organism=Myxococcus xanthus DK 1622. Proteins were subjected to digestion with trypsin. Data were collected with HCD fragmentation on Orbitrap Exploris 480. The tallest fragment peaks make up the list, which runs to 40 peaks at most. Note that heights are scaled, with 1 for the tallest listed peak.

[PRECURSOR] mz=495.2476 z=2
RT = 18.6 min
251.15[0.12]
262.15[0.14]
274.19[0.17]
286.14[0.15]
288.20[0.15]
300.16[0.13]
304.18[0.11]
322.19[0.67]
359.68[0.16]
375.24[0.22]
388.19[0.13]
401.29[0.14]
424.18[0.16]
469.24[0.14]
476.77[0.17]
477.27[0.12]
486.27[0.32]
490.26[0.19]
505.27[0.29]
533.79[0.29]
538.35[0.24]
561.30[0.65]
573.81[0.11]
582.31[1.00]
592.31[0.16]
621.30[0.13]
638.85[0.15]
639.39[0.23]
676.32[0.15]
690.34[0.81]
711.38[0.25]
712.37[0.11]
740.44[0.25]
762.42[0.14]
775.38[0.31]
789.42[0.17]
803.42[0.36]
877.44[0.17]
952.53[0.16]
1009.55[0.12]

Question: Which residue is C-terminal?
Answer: R, arginine.

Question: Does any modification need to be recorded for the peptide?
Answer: No.

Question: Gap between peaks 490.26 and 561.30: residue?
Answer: With a residue mass of 71.04, alanine (A) matches the gap of 71.04.

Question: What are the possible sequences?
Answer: DALEADLSR
Probability correct: 99%

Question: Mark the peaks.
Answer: 262.15 [y2]; 300.16 [b3]; 375.24 [y3]; 490.26 [y4]; 561.30 [y5]; 690.34 [y6]; 803.42 [y7]

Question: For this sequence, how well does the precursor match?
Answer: The calculated m/z equals 495.2485; accordingly, the error equals -1.9 ppm.